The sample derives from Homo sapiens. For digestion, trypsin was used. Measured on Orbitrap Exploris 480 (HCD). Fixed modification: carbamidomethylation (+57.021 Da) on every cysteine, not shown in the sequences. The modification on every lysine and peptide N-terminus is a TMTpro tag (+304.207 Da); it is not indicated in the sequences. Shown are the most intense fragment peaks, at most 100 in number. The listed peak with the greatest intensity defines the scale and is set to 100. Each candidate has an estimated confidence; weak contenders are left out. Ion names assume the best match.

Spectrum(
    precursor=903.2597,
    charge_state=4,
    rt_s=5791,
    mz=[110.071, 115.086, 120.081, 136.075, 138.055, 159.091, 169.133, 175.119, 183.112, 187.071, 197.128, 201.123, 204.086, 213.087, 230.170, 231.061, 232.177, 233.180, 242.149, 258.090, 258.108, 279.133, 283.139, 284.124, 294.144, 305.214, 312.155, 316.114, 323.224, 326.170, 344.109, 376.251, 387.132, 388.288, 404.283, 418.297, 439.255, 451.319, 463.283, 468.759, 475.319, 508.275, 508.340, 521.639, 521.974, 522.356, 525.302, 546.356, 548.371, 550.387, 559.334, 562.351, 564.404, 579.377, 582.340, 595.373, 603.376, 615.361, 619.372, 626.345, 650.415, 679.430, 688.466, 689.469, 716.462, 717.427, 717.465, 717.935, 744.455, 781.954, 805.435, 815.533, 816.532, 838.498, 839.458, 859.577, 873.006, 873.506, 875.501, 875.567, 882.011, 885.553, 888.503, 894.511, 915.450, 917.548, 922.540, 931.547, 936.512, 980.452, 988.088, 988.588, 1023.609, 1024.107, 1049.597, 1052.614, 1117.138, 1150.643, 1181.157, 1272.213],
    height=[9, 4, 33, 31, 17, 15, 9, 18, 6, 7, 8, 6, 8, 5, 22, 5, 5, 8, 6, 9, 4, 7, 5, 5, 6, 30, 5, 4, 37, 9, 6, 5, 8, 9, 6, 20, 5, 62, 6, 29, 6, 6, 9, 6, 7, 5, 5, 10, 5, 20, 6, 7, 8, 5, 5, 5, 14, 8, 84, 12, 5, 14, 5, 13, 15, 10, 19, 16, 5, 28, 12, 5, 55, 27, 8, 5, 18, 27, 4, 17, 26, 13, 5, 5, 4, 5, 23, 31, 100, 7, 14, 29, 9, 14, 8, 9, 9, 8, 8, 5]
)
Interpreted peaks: y1 +K (451.319), y2 +V (550.387), y3 +E (679.430), y4 +C (839.458), y5 +P (936.512), y5(2+) (468.759), y6 +L (1049.597), y6(2+) (525.302), y7 +T (1150.643), b2 +GL (475.319), b3 +S (562.351), b5 +QD (805.435), b6(2+) +K (619.372), b8(2+) +PV (717.427), b9(2+) +E (781.954), b10(2+) +I (838.498), b11(2+) +S (882.011), b12(2+) +V (931.547), b13(2+) +L (988.088), b14(2+) +A (1023.609), b17(2+) +GEE (1181.157), b11-18(2+) (873.006), b11-17(2+) (873.506), b12-18(2+) (922.540), b19-18(2+) (1272.213), internal PV-28 (169.133), internal LS-18 (183.112), internal GE (187.071), internal PV (197.128), internal LS (201.123), internal LAG (242.149), internal PC (258.090), internal AGE (258.108), internal GEE (316.114), internal PVE (326.170), internal PCE (387.132), internal PVEI (439.255), internal DKPV (744.455), intact tag (305.214), b8(2+) 13C (717.935), b13(2+) 13C (988.588), b14(2+) 13C (1024.107)
Best candidate: GLSQDKPVEISVLAGEEVTLPCEVK, 98%
PTMs: only the fixed ones | Formula: C141[13C]21H272N32[15N]6O50S | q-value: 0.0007 | Observed mass: 3609.010 Da | Residues whose order the peaks leave open: G1-L2, Q4-D5, P7-V8, G15-E17